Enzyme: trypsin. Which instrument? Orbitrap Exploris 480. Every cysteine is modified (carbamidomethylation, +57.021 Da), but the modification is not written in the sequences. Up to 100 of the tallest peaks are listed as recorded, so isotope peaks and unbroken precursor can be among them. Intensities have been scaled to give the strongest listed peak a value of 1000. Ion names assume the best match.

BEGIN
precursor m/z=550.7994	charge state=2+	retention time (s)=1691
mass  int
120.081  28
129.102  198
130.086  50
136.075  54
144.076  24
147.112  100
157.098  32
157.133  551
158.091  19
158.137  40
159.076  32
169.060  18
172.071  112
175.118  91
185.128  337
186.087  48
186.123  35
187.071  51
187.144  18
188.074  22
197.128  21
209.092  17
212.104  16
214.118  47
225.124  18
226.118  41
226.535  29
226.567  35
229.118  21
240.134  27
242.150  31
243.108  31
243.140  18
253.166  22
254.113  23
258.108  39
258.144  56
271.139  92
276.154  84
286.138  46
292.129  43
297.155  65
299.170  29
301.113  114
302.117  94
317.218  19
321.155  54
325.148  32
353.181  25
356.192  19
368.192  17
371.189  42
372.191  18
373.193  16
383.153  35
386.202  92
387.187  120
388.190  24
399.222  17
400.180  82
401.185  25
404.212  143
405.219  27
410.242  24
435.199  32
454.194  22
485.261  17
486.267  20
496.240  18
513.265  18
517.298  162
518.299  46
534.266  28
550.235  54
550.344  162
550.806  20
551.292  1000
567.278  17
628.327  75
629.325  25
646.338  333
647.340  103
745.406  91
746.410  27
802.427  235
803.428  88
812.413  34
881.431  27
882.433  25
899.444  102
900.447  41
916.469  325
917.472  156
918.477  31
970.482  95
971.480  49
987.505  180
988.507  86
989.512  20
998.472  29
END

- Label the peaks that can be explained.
  y1-H2O 129.102; y1-NH3 130.086; int NG-CO 144.076; y1 147.112; int GV 157.098; a2 157.133; int AN-CO 158.091; a2 isotope 158.137; int NG 172.071; b2 185.128; int AN 186.087; int VE 229.118; int IQ 242.150; int ANG 243.108; int QE 258.108; y2-H2O 258.144; int NGV 271.139; y2 276.154; int GVE 286.138; b3 299.170; int EIQ-H2O 353.181; b4 356.192; int EIQ 371.189; int EIQ isotope 372.191; y3-H2O 386.202; y3-NH3 387.187; y3-NH3 isotope 388.190; int GVEI 399.222; int NGVE 400.180; int NGVE isotope 401.185; y3 404.212; y3 isotope 405.219; y4 517.298; y4 isotope 518.299; b6-NH3 567.278; y5-H2O 628.327; y5-H2O isotope 629.325; y5 646.338; y5 isotope 647.340; y6 745.406; y6 isotope 746.410; y7 802.427; y7 isotope 803.428; y8-NH3 899.444; y8-NH3 isotope 900.447; y8 916.469; y8 isotope 917.472; y8 2nd isotope 918.477; y9-NH3 970.482; y9-NH3 isotope 971.480; y9 987.505; y9 isotope 988.507; y9 2nd isotope 989.512

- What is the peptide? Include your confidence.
  LANGVEIQEK - confident

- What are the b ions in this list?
  b2, b3 and b4.

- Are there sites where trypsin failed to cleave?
  The peptide contains none.

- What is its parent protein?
  Phenylalanine--tRNA ligase beta subunit (pheT, H9UCZ5), residues 96 to 105.